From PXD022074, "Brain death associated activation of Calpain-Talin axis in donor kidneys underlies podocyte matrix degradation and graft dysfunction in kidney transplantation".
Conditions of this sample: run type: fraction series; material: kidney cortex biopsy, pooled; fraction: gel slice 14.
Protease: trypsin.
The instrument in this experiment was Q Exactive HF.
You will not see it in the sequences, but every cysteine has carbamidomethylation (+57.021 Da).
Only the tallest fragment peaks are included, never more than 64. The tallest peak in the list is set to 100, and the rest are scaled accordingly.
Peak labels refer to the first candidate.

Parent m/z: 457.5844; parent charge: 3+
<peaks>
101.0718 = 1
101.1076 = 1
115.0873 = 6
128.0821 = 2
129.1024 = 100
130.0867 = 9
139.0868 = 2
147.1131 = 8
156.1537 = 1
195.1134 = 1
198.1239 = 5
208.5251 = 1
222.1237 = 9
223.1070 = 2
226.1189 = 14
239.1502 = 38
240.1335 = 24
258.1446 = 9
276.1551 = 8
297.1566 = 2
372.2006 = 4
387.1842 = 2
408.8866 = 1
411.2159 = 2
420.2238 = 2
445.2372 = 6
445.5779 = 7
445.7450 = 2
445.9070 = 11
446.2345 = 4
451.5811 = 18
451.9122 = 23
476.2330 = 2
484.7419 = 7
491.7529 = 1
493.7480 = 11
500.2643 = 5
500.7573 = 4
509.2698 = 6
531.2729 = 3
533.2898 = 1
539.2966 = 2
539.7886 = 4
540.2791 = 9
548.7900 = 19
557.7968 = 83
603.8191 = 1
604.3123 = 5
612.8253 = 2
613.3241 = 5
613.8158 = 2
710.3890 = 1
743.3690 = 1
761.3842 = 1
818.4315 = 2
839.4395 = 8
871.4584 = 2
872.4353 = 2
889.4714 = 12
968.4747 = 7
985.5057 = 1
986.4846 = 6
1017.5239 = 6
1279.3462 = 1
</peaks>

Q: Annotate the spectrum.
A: 101.07 a1 | 101.11 Imm-K | 129.10 y1-H2O | 130.09 y1-NH3 | 147.11 y1 | 198.12 internal-PQ-CO | 226.12 internal-PQ | 239.15 b2-H2O | 240.13 b2-NH3 | 258.14 y2-H2O | 276.16 y2 | 297.16 internal-PQA | 372.20 y9 3+ | 387.18 y3-H2O | 411.22 b7-NH3 2+ | 445.24 y7 2+ | 451.58 p-H2O 3+ | 451.91 p-NH3 3+ | 500.26 y8-H2O 2+ | 500.76 y8-NH3 2+ | 509.27 y8 2+ | 533.29 y4 | 539.30 b9-H2O 2+ | 539.79 b9-NH3 2+ | 548.79 y9-H2O 2+ | 557.80 y9 2+ | 603.82 b10-H2O 2+ | 604.31 b10-NH3 2+ | 612.83 b10 2+ | 613.32 y10-NH3 2+ | 710.39 internal-PQAERK | 818.43 y6 | 871.46 y7-H2O | 872.44 y7-NH3 | 889.47 y7 | 1017.52 y8

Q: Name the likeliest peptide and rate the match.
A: QKPQAERKEEK, 99%